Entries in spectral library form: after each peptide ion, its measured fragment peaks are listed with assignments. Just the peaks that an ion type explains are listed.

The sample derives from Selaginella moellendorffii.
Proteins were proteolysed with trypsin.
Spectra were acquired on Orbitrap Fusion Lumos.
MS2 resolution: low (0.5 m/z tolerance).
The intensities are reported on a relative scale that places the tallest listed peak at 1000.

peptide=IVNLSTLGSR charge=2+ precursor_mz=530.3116
185.2   169 [a2]; 319.3   175 [y3]; 327.4   149 [b3]; 412.5   107 [a4]; 432.3   115 [y4]
440.4   266 [b4]; 509.4   95 [b5-H2O]; 521.7   698 [p-H2O²⁺]; 610.6   79 [b6-H2O]; 620.5   680 [y6]
621.6   228 [y6 isotope]; 723.6   134 [b7-H2O]; 733.6   199 [y7]; 734.6   81 [y7 isotope]; 741.6   120 [b7]
798.6   62 [b8]; 847.7   1000 [y8]; 848.6   478 [y8 isotope]
Assignment confidence: 99%

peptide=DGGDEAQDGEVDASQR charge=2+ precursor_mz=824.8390
390.3   147 [y3]; 461.3   255 [y4]; 474.3   150 [b5]; 576.4   868 [y5]; 577.4   145 [y5 isotope]
673.4   434 [b7]; 674.5   217 [b7 isotope]; 675.6   594 [y6]; 771.5   193 [b8-NH3]; 788.3   725 [b8]
816.0   1000 [p-H2O²⁺]; 861.7   725 [y8]; 862.8   318 [y8 isotope]; 958.6   151 [y9-H2O]; 974.6   487 [b10]
976.7   730 [y9]; 977.7   265 [y9 isotope]; 1055.7   179 [b11-H2O]; 1073.7   655 [b11]; 1074.8   183 [b11 isotope]
1104.7   623 [y10]; 1105.8   222 [y10 isotope]; 1175.8   565 [y11]; 1176.9   154 [y11 isotope]; 1188.7   387 [b12]
1241.8   159 [b13-H2O]; 1259.7   148 [b13]
Assignment confidence: 99%